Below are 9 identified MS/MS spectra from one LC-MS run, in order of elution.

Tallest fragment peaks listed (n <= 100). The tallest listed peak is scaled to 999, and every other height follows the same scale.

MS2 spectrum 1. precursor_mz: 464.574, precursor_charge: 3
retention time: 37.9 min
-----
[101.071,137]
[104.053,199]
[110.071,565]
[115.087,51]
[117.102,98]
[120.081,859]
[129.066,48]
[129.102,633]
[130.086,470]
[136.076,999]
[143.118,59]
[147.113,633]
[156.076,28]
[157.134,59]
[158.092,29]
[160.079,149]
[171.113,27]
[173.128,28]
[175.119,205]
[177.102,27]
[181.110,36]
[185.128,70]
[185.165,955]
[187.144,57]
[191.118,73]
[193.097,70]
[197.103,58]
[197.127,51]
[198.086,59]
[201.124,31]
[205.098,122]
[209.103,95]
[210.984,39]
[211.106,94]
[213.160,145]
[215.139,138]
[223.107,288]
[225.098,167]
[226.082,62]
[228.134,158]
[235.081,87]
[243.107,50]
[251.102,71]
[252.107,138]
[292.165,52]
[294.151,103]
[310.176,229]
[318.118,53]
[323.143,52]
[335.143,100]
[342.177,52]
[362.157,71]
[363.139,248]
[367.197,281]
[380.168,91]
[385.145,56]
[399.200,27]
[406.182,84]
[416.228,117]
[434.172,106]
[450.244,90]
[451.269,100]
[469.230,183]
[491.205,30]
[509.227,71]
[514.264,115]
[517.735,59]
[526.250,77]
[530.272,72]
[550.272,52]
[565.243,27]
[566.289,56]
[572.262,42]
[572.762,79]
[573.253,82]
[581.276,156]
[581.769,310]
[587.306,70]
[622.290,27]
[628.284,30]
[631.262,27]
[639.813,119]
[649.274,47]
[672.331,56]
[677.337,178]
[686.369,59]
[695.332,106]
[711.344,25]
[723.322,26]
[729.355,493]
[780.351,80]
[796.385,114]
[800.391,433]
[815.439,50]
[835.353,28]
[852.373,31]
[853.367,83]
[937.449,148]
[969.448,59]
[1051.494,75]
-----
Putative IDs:
1. IVQNHAGGTFGYK 99%
Theoretical neutral mass: 1390.6993 Da
Intensity explained: 64%
Cleavages seen: 11 of 12
Precursor neutral mass: 1390.700 Da
Marked peaks: 147.11: y1 +K; 310.18: y2 +Y; 367.20: y3 +G; 514.26: y4 +F; 672.33: y6 +GT; 729.36: y7 +G; 800.39: y8 +A; 937.45: y9 +H; 469.23: y9^2; 1051.49: y10 +N; 526.25: y10^2; 639.81: y12^2 +VQ; 213.16: b2 +IV; 129.10: y1-H2O; 130.09: y1-NH3; 292.17: y2-H2O; 711.34: y7-H2O; 517.74: y10-NH3^2; 581.28: y11-H2O^2; 581.77: y11-NH3^2; 185.17: a2; 129.07: internal-AG; 177.10: internal-FG-CO; 181.11: internal-HA-CO; 205.10: internal-FG; 209.10: internal-HA; 228.13: internal-VQ; 243.11: internal-QN; 252.11: internal-NH; 323.14: internal-NHA; 342.18: internal-VQN; 380.17: internal-QNH; 101.07: Q immonium; 110.07: H immonium; 120.08: F immonium; 136.08: Y immonium

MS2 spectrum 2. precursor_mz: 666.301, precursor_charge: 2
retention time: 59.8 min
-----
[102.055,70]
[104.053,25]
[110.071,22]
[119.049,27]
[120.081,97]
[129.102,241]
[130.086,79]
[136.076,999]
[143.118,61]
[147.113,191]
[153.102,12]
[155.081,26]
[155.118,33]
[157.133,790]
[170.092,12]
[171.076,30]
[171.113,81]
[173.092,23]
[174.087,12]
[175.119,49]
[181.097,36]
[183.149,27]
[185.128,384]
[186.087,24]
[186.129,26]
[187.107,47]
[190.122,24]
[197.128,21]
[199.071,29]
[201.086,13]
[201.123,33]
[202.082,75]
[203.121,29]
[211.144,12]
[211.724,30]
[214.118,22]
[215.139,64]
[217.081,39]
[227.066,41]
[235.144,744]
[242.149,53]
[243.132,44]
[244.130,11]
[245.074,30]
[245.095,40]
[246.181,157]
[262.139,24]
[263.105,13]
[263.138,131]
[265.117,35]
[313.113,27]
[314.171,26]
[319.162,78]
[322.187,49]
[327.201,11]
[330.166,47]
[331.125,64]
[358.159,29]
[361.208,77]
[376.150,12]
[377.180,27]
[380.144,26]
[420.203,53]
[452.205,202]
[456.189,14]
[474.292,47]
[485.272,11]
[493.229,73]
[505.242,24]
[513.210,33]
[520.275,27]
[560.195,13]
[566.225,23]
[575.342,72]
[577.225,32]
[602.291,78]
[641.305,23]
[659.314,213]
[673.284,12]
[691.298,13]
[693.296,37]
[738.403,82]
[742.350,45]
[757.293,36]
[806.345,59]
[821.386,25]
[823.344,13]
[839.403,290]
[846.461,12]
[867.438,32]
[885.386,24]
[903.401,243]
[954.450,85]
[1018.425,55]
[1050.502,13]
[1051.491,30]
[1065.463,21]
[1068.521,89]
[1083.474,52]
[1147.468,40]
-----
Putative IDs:
1. ALEDPM[Oxidation]GPWGDK 99%
Theoretical neutral mass: 1330.5864 Da
Intensity explained: 44%
Cleavages seen: 10 of 11
Precursor neutral mass: 1330.587 Da
Marked peaks: 147.11: y1 +K; 262.14: y2 +D; 319.16: y3 +G; 505.24: y4 +W; 602.29: y5 +P; 659.31: y6 +G; 330.17: y6^2; 806.35: y7 +M[Oxidation]; 903.40: y8 +P; 452.21: y8^2; 1018.43: y9 +D; 1147.47: y10 +E; 185.13: b2 +AL; 314.17: b3 +E; 673.28: b6 +DPM[Oxidation]; 129.10: y1-H2O; 130.09: y1-NH3; 244.13: y2-H2O; 641.31: y6-H2O; 742.35: y7-CH4SO; 839.40: y8-CH4SO; 885.39: y8-H2O; 420.20: y8-CH4SO^2; 1083.47: y10-CH4SO; 157.13: a2; 358.16: internal-LED; 456.19: internal-PWGD; 102.06: E immonium; 104.05: M immonium

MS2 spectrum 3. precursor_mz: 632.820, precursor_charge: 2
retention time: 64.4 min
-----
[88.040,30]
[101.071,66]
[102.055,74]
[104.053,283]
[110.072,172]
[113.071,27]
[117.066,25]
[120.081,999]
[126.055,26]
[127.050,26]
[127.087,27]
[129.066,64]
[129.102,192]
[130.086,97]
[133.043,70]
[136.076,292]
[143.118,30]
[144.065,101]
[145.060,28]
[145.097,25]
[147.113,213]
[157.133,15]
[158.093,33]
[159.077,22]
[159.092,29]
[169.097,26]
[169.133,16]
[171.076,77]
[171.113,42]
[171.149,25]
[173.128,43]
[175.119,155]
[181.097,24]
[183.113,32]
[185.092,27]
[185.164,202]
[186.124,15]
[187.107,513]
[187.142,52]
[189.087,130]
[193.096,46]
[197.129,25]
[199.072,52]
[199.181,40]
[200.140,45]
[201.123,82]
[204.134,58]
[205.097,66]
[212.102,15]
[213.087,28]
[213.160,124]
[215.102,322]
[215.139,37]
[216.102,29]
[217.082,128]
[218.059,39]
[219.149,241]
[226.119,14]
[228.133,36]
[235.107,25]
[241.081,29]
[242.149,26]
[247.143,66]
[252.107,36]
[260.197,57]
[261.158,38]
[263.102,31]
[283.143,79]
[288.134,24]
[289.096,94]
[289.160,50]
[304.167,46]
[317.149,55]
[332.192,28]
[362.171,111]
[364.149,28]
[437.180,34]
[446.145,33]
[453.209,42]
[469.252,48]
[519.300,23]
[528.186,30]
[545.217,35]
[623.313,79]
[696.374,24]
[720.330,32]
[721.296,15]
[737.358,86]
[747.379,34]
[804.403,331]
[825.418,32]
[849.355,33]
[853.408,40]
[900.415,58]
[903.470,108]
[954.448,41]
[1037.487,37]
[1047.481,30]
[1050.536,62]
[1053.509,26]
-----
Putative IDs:
1. DVFVGNNC[Carbamidomethyl]VIK 99%
Theoretical neutral mass: 1263.6282 Da
Intensity explained: 41%
Cleavages seen: 7 of 10
Precursor neutral mass: 1263.625 Da
Marked peaks: 147.11: y1 +K; 260.20: y2 +I; 519.30: y4 +C[Carbamidomethyl]V; 747.38: y6 +NN; 804.40: y7 +G; 903.47: y8 +V; 1050.54: y9 +F; 215.10: b2 +DV; 362.17: b3 +F; 129.10: y1-H2O; 130.09: y1-NH3; 88.04: a1; 187.11: a2; 304.17: internal-FVG; 446.15: internal-GNNC[Carbamidomethyl]; 120.08: F immonium; 133.04: C(cam) immonium

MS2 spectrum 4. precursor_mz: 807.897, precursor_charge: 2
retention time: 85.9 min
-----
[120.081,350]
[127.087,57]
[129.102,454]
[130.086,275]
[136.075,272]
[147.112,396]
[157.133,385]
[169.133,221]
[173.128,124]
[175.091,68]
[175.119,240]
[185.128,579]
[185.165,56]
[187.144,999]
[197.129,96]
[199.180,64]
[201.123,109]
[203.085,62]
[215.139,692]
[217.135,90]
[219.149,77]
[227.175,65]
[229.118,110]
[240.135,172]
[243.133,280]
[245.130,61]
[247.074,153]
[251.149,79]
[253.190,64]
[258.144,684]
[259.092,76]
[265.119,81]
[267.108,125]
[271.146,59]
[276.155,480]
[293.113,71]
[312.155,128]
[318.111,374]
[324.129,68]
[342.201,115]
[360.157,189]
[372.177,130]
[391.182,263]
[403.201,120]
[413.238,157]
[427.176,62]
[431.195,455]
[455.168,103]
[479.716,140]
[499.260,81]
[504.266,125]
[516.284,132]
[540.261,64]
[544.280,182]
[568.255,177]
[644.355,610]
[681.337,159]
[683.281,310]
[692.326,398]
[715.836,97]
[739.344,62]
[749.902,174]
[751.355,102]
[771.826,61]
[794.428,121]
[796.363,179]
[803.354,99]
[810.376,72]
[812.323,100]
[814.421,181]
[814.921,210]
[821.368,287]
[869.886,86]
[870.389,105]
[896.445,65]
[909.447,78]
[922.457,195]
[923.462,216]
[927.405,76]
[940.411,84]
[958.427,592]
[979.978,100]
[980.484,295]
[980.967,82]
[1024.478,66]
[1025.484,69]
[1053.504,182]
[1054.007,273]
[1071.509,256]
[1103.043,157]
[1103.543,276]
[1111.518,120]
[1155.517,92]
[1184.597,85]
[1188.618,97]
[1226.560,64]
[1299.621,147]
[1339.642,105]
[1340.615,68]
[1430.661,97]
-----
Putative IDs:
1. IAMDLLHEGMIDEK 99%
Theoretical neutral mass: 1613.7793 Da
Intensity explained: 47%
Cleavages seen: 13 of 13
Precursor neutral mass: 1613.779 Da
Marked peaks: 147.11: y1 +K; 276.16: y2 +E; 391.18: y3 +D; 504.27: y4 +I; 692.33: y6 +GM; 821.37: y7 +E; 958.43: y8 +H; 479.72: y8^2; 1071.51: y9 +L; 1184.60: y10 +L; 1299.62: y11 +D; 1430.66: y12 +M; 715.84: y12^2; 751.36: y13^2 +A; 185.13: b2 +IA; 431.20: b4 +MD; 544.28: b5 +L; 794.43: b7 +LH; 923.46: b8 +E; 980.48: b9 +G; 1111.52: b10 +M; 1339.64: b12 +ID; 129.10: y1-H2O; 130.09: y1-NH3; 258.14: y2-H2O; 803.35: y7-H2O; 940.41: y8-H2O; 1053.50: y9-H2O; 157.13: a2; 403.20: a4; 516.28: a5; 318.11: internal-AMD; 324.13: internal-HEG; 342.20: internal-DLL; 360.16: internal-MDL; 455.17: internal-HEGM

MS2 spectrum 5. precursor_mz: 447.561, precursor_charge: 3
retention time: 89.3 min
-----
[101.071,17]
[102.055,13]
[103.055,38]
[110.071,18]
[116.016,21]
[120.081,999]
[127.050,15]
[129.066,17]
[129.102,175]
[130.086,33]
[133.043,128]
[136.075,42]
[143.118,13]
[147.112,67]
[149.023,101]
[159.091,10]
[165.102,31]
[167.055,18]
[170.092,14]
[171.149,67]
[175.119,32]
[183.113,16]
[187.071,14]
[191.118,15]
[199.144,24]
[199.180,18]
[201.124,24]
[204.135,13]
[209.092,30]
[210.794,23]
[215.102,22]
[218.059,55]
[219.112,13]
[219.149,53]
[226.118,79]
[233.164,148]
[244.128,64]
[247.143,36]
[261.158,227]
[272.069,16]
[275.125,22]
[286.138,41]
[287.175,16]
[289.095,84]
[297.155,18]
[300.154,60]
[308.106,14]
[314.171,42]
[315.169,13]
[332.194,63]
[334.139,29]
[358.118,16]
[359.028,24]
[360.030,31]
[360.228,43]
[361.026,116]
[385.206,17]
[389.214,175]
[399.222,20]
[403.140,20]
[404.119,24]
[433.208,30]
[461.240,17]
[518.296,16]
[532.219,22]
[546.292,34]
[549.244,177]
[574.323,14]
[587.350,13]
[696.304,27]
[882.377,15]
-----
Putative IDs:
1. LFVVDAFC[Carbamidomethyl]GANK 99%
Theoretical neutral mass: 1339.6595 Da
Intensity explained: 75%
Cleavages seen: 8 of 11
Precursor neutral mass: 1339.661 Da
Marked peaks: 147.11: y1 +K; 332.19: y3 +AN; 389.21: y4 +G; 549.24: y5 +C[Carbamidomethyl]; 275.13: y5^2; 882.38: y8 +DAF; 261.16: b2 +LF; 360.23: b3 +V; 574.32: b5 +VD; 129.10: y1-H2O; 130.09: y1-NH3; 244.13: y2-NH3; 315.17: y3-NH3; 532.22: y5-NH3; 233.16: a2; 101.07: internal-GA-CO; 129.07: internal-GA; 171.15: internal-VV-CO; 187.07: internal-DA; 191.12: internal-AF-CO; 199.14: internal-VV; 215.10: internal-VD; 218.06: internal-C[Carbamidomethyl]G; 219.11: internal-AF; 219.15: internal-FV-CO; 247.14: internal-FV; 286.14: internal-VDA; 289.10: internal-C[Carbamidomethyl]GA; 308.11: internal-FC[Carbamidomethyl]; 314.17: internal-VVD; 334.14: internal-DAF; 385.21: internal-VVDA; 403.14: internal-C[Carbamidomethyl]GAN; 433.21: internal-VDAF; 461.24: internal-FVVD; 120.08: F immonium; 133.04: C(cam) immonium

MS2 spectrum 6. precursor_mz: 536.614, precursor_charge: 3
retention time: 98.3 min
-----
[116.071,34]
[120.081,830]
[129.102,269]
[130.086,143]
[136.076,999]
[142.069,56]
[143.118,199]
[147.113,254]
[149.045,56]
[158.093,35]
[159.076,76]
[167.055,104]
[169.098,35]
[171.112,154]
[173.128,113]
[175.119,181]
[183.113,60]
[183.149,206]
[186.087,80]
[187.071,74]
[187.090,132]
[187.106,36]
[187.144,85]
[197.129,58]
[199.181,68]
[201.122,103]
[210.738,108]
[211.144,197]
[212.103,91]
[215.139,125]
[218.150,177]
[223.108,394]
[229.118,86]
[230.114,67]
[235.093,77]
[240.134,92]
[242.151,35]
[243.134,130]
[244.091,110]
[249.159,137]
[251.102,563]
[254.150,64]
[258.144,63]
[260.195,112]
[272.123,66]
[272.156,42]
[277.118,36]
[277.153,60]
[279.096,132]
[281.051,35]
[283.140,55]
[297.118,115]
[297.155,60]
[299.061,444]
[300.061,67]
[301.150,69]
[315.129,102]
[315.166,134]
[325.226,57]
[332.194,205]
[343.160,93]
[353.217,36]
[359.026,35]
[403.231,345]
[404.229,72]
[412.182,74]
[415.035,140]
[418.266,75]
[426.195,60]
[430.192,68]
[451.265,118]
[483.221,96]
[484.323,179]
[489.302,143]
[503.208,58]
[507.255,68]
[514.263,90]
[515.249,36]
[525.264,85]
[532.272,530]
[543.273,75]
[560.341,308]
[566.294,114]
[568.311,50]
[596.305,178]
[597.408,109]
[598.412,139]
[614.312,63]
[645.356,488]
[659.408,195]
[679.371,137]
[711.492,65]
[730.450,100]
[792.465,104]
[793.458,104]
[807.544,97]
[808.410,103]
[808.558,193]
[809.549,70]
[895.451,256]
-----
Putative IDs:
1. IGTVGDAVSYIEANAK 99%
Theoretical neutral mass: 1606.8203 Da
Intensity explained: 40%
Cleavages seen: 12 of 15
Precursor neutral mass: 1606.820 Da
Marked peaks: 147.11: y1 +K; 218.15: y2 +A; 332.19: y3 +N; 403.23: y4 +A; 532.27: y5 +E; 645.36: y6 +I; 808.41: y7 +Y; 895.45: y8 +S; 171.11: b2 +IG; 272.16: b3 +T; 543.27: b6 +VGD; 614.31: b7 +A; 129.10: y1-H2O; 130.09: y1-NH3; 201.12: y2-NH3; 315.17: y3-NH3; 514.26: y5-H2O; 515.25: y5-NH3; 254.15: b3-H2O; 353.22: b4-H2O; 525.26: b6-H2O; 596.31: b7-H2O; 143.12: a2; 240.13: internal-GTV-H2O; 244.09: internal-GDA; 258.14: internal-GTV; 272.12: internal-VGD; 297.12: internal-EAN-H2O; 315.13: internal-EAN; 343.16: internal-VGDA; 136.08: Y immonium

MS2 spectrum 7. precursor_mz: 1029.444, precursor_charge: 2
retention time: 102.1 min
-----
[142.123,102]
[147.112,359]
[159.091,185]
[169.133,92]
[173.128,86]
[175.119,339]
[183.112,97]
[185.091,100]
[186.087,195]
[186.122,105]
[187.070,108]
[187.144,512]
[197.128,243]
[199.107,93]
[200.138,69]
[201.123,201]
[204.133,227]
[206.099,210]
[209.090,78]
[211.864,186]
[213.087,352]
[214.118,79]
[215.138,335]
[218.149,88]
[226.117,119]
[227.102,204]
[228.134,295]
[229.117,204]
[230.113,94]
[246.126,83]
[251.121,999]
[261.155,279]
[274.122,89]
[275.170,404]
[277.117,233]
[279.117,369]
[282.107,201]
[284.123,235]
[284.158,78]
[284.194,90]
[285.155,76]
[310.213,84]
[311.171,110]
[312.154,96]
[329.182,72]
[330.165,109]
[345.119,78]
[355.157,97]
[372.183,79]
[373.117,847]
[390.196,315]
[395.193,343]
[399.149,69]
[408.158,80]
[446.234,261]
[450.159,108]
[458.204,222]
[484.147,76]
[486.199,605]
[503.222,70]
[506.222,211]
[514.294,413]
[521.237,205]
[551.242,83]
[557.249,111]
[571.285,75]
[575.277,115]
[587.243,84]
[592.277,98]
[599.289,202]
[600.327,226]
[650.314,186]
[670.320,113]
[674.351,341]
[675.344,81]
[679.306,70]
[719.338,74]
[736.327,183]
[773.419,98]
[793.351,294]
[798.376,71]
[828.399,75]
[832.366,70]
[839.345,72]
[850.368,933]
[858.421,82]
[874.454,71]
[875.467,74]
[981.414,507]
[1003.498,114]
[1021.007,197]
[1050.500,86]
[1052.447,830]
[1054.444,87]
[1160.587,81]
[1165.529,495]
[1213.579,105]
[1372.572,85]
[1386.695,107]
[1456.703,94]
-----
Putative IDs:
1. MFEPDC[Carbamidomethyl]IIAMGGGSAMDAGK 99%
Theoretical neutral mass: 2056.8726 Da
Intensity explained: 42%
Cleavages seen: 15 of 19
Precursor neutral mass: 2056.873 Da
Marked peaks: 147.11: y1 +K; 204.13: y2 +G; 275.17: y3 +A; 390.20: y4 +D; 521.24: y5 +M; 592.28: y6 +A; 679.31: y7 +S; 736.33: y8 +G; 793.35: y9 +G; 850.37: y10 +G; 981.41: y11 +M; 1052.45: y12 +A; 1165.53: y13 +I; 279.12: b2 +MF; 408.16: b3 +E; 186.12: y2-H2O; 372.18: y4-H2O; 503.22: y5-H2O; 832.37: y10-H2O; 251.12: a2; 373.12: internal-PDC[Carbamidomethyl]; 486.20: internal-PDC[Carbamidomethyl]I; 670.32: internal-PDC[Carbamidomethyl]IIA

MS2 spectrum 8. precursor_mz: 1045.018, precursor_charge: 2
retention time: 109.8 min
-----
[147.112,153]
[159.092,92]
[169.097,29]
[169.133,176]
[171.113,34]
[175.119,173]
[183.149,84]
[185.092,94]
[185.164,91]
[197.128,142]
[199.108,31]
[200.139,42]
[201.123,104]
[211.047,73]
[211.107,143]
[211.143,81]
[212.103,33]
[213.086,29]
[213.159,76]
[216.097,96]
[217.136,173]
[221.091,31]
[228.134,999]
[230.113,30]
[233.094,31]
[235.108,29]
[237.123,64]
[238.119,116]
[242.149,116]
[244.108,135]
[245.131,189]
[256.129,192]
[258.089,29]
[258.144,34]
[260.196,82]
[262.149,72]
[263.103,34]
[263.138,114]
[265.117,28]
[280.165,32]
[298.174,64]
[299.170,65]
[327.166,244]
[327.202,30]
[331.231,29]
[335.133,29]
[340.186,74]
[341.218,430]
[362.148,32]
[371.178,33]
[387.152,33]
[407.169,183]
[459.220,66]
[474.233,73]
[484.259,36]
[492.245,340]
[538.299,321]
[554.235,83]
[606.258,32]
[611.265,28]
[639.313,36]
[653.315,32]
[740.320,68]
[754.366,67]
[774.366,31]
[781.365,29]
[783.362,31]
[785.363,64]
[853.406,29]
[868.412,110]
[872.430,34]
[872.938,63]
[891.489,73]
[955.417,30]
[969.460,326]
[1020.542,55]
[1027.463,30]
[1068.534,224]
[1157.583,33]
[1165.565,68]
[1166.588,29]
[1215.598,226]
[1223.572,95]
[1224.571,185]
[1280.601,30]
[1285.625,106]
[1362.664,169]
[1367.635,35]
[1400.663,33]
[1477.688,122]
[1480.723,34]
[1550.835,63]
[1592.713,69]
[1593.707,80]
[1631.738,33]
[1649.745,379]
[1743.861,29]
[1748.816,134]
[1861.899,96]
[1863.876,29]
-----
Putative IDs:
1. VQLVGDDFFVTNTDYLSR 99%
Theoretical neutral mass: 2088.0164 Da
Intensity explained: 49%
Cleavages seen: 15 of 17
Precursor neutral mass: 2088.021 Da
Marked peaks: 175.12: y1 +R; 262.15: y2 +S; 538.30: y4 +YL; 653.32: y5 +D; 754.37: y6 +T; 868.41: y7 +N; 969.46: y8 +T; 1068.53: y9 +V; 1215.60: y10 +F; 1362.66: y11 +F; 1477.69: y12 +D; 1592.71: y13 +D; 1649.75: y14 +G; 1748.82: y15 +V; 1861.90: y16 +L; 228.13: b2 +VQ; 341.22: b3 +L; 1631.74: y14-H2O; 211.11: b2-NH3; 200.14: a2; 185.16: internal-LV-CO; 201.12: internal-VT; 213.16: internal-LV; 216.10: internal-TN; 235.11: internal-DF-CO; 242.15: internal-QL; 263.10: internal-DF; 387.15: internal-VGDD; 1593.71: y13 M+1

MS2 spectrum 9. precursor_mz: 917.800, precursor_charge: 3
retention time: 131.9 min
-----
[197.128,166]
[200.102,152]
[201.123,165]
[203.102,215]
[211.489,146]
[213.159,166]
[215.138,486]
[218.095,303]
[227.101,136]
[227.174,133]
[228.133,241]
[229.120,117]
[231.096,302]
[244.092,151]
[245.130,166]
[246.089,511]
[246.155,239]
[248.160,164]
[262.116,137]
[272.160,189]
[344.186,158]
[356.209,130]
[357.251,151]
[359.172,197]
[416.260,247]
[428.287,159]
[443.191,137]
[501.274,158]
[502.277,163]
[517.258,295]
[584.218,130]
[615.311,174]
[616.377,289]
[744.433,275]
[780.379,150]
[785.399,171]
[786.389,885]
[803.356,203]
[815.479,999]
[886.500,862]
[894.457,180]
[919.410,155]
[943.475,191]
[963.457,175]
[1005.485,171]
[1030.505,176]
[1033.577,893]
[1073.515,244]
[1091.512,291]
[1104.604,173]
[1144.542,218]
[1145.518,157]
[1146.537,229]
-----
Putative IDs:
1. TGLTIDDFDLIEANEAFAAQSIAVAR 90%
Theoretical neutral mass: 2750.3763 Da
Intensity explained: 35%
Cleavages seen: 10 of 25
Precursor neutral mass: 2750.378 Da
Marked peaks: 246.16: y2 +AR; 416.26: y4 +AV; 616.38: y6 +SI; 744.43: y7 +Q; 815.48: y8 +A; 886.50: y9 +A; 1033.58: y10 +F; 1104.60: y11 +A; 272.16: b3 +TGL; 1091.51: b10; 1073.52: b10-H2O

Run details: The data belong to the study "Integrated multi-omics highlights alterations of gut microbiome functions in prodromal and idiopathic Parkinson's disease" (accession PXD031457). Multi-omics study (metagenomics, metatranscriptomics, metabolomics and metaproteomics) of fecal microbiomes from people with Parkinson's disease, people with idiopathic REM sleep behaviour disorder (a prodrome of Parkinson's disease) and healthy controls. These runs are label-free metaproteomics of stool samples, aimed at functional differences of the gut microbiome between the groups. Sample conditions: organism: human gut metagenome; material: feces. The digesting enzyme was trypsin. Acquisition instrument: Q Exactive HF.